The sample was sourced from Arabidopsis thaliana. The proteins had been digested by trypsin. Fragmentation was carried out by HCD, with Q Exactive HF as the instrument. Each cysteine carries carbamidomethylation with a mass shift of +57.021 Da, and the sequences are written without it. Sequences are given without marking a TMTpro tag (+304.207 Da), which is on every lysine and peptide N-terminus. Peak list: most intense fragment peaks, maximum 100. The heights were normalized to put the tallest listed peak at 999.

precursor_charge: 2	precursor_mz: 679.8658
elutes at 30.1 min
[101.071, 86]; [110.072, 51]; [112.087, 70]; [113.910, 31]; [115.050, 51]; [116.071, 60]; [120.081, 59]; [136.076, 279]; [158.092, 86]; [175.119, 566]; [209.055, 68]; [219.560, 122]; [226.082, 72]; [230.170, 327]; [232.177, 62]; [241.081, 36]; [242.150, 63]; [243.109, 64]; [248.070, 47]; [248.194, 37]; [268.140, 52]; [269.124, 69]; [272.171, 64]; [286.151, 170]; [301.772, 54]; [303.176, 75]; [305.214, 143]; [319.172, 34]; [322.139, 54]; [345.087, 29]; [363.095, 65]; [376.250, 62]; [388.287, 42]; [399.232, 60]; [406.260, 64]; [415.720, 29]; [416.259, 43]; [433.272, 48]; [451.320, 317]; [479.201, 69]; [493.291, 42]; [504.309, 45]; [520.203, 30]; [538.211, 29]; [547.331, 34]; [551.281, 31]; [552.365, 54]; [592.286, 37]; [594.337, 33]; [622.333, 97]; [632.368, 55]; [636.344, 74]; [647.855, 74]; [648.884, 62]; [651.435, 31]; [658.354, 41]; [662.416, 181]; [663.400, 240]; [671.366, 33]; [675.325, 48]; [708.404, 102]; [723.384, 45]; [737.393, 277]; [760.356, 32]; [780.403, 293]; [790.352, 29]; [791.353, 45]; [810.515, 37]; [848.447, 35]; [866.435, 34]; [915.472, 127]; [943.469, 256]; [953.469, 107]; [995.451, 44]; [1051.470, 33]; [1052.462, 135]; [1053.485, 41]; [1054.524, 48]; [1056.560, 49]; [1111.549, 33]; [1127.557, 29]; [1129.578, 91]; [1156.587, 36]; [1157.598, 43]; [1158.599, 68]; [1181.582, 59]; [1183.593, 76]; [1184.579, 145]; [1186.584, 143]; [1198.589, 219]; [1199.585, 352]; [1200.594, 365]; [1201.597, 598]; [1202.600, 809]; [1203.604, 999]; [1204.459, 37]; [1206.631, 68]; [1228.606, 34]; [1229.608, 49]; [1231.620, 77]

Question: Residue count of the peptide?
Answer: The peptide has 9 residues.

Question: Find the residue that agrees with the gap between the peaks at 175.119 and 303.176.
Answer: Between the peaks lies a gap of 128.057, matching glutamine (Q), for which the residue mass is 128.059.

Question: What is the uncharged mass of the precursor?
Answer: Take the m/z, subtract 1.00728, multiply what remains by 2, and you get 1357.717 Da.

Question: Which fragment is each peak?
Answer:
- Q immonium, 101.07
- R-NH3 immonium, 112.09
- Y immonium, 136.08
- y1-NH3, 158.09
- y1, 175.12
- y2-NH3, 286.15
- y2, 303.18
- tag ion, 305.21
- internal TGY, 322.14
- y3-NH3, 399.23
- b1, 406.26
- y3, 416.26
- b2, 493.29
- a3, 594.34
- b3, 622.33
- y5, 636.34
- b4, 723.38
- y6, 737.39
- b5, 780.40
- y7, 866.44
- a6, 915.47
- b6, 943.47
- y8, 953.47
- b7, 1056.56

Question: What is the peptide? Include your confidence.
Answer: TSETGYIQR
Match probability: 99%